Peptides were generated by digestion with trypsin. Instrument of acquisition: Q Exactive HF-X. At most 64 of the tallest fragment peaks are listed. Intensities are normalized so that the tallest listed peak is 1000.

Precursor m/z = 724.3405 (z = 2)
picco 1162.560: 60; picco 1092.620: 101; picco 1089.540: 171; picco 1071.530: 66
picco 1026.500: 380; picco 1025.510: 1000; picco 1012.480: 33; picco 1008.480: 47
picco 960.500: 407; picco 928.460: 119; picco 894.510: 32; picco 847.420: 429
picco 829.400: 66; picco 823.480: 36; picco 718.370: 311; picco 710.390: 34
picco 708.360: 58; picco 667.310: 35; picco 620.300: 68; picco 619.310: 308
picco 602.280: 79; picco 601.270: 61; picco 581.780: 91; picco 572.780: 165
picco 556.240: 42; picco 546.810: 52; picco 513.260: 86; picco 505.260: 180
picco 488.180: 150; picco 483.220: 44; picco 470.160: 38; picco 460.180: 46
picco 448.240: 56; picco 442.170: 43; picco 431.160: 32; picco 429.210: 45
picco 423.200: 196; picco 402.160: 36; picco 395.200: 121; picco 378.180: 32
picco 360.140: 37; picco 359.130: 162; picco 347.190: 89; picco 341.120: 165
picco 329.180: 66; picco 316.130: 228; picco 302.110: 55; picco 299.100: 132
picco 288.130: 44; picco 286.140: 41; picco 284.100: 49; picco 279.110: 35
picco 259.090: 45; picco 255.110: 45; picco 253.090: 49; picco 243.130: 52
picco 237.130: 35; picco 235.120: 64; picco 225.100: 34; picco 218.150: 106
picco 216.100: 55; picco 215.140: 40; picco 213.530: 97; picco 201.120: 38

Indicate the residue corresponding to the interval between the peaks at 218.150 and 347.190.
That is a gap of 129.040, so it matches glutamate (E) (residue mass 129.043).

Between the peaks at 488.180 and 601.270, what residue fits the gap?
Observed 113.090, residue mass 113.084, matched to leucine or isoleucine (L/I).

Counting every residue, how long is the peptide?
It contains 13 residues.

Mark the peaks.
201.120 = y2-NH3+, 218.150 = y2+, 316.130 = WE internal, 329.180 = y3-H2O+, 341.120 = b3-H2O+, 347.190 = y3+, 359.130 = b3+, 402.160 = NGTE internal, 429.210 = WEL internal, 448.240 = y4+, 460.180 = a4+, 470.160 = b4-H2O+, 488.180 = b4+, 505.260 = y5+, 601.270 = b5+, 602.280 = y6-NH3+, 619.310 = y6+, 718.370 = y7+, 829.400 = y8-H2O+, 847.420 = y8+, 960.500 = y9+, 1071.530 = y10-H2O+, 1089.540 = y10+

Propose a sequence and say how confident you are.
GDWELEVNGTEAK
Estimated probability: 0.99
Other contenders: none

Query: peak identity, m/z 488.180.
The signal at m/z 488.180 corresponds to b4+, namely the first 4 residues (GDWE), charge 1+.

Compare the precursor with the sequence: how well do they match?
The m/z should be 724.3386 in theory, so the error is +2.6 ppm.

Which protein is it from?
Complement component 1 Q subcomponent-binding protein, mitochondrial (C1qbp, O35796), residues 105 to 117.

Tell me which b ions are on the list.
b3, b4 and b5.